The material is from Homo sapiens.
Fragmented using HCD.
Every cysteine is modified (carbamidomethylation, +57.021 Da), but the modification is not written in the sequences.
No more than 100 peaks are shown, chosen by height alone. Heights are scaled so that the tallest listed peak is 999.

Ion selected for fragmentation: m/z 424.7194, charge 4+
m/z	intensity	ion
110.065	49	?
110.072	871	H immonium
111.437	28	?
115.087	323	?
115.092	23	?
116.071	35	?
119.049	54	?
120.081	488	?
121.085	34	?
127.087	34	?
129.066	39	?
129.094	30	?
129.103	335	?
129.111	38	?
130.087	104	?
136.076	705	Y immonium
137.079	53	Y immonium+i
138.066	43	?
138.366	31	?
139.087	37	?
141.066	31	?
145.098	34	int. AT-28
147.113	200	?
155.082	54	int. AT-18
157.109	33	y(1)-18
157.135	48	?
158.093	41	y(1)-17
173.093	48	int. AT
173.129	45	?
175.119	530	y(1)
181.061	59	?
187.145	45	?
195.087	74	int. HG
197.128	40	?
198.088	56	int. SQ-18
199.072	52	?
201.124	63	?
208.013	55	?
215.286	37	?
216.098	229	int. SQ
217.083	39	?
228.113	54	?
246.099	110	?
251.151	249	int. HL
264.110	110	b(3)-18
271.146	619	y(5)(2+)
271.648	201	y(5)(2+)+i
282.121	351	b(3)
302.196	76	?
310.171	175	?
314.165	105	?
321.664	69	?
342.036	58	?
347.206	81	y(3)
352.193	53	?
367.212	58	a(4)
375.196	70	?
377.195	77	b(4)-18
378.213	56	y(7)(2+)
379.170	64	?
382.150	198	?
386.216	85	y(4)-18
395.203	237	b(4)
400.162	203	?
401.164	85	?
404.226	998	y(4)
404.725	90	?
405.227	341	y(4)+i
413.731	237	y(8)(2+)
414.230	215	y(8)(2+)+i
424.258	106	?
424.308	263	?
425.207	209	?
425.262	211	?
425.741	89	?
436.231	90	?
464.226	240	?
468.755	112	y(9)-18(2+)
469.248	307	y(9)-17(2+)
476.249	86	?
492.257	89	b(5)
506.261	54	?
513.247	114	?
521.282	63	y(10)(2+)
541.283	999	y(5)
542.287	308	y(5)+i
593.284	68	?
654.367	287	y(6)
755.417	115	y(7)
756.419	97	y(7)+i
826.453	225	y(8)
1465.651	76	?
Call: GSHLPYSQATLHGTAR
Conf.: near certain, 99%
PTMs: none | Molecular formula: C73H114N24O23 | Calculated mass: 1694.8489 Da | Precursor error: -0.2 ppm | Explained intensity: 63% | Backbone bonds with an ion: 11 of 15 | Organism: Homo sapiens